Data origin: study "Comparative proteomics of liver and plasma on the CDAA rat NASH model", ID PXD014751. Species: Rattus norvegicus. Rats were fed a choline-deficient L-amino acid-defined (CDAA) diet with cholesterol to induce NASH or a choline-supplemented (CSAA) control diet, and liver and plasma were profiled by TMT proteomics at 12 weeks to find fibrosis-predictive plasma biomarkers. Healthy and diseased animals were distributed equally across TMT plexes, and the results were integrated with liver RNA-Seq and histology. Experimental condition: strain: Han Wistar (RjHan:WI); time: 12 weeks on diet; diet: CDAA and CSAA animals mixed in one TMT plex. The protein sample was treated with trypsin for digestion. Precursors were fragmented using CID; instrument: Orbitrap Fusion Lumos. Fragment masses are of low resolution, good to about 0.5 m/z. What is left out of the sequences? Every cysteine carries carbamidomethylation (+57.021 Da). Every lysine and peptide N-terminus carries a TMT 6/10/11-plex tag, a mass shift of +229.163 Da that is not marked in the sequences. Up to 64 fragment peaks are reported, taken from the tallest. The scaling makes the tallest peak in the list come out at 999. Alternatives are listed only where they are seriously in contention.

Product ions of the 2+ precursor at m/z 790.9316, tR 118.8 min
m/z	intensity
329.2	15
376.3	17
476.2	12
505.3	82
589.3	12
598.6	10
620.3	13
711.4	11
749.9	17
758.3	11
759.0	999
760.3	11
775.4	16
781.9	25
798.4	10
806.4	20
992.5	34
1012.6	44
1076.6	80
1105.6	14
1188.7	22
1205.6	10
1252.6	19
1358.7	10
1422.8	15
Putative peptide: VM[Oxidation]IGESVDEK, 99%
Modified residues: oxidation on M2
Chemical formula: C62[13C]8H119N13[15N]2O23S
Theoretical neutral mass: 1579.8533 Da
Precursor error: -2.9 ppm
Bond coverage: 5 of 9
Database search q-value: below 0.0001
Protein's organism: Rattus norvegicus
Fragment annotation:
329.2: b_1
376.3: y_1
505.3: y_2
589.3: b_3
620.3: y_3
781.9: prec-H2O²⁺
992.5: y_7
1076.6: b_8
1188.7: b_9-NH3
1205.6: b_9